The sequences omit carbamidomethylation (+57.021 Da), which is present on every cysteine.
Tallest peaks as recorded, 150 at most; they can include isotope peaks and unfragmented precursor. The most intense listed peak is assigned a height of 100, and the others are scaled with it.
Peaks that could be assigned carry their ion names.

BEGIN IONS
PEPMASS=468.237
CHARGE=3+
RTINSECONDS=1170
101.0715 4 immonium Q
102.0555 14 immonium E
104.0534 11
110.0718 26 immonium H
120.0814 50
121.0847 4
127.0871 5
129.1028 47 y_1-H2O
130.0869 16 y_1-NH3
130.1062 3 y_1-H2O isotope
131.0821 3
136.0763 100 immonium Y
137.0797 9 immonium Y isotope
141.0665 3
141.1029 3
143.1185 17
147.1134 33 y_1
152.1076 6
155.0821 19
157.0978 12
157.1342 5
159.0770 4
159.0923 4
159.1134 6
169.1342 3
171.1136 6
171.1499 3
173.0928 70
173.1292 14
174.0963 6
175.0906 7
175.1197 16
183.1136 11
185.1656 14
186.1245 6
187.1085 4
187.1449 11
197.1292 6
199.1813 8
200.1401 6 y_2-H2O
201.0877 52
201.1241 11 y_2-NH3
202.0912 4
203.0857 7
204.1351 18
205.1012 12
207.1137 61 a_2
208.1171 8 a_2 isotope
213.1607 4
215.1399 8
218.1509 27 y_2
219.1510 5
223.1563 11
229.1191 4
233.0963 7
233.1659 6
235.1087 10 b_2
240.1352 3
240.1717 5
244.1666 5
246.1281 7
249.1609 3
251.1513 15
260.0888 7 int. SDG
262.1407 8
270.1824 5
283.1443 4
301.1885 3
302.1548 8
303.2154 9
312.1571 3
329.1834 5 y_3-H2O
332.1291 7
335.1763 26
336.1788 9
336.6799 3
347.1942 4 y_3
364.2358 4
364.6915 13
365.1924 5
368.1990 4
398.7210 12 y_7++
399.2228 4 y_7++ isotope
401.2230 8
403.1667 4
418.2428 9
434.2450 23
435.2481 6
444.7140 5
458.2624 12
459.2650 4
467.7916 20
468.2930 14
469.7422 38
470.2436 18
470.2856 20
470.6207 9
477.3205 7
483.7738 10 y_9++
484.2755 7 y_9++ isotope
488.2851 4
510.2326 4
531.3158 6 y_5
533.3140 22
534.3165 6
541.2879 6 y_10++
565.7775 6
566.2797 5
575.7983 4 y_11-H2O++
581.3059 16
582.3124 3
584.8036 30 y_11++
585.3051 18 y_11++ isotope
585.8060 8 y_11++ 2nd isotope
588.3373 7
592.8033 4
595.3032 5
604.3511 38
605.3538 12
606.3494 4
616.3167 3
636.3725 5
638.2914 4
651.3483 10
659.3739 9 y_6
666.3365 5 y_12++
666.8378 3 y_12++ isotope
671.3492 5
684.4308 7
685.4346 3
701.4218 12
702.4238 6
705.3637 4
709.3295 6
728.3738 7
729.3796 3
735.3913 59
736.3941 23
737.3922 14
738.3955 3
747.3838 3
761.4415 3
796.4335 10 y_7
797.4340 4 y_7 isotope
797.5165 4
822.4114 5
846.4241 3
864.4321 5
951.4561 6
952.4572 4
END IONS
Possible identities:
1. AYSDGLHQAIEAK (99%)
Molecular formula: C61H95N17O21
Calculated monoisotopic mass: 1401.6888 Da
Bonds covered: 10 of 12
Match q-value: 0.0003
Observed mass: 1401.689 Da
Order taken from the database: G5-L6, A9-I10

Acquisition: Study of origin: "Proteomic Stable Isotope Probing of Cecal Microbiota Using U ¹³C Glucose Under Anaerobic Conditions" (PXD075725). Conditions of this sample: organism: mouse cecal microbiota; treatment: 100% U-13C glucose labelling; medium: deoxygenated M9 medium with 0.3 g/L sodium thioglycolate; setting: anaerobic incubation. Protein digestion was performed with trypsin. How were the spectra acquired? On Orbitrap Fusion Lumos, using HCD.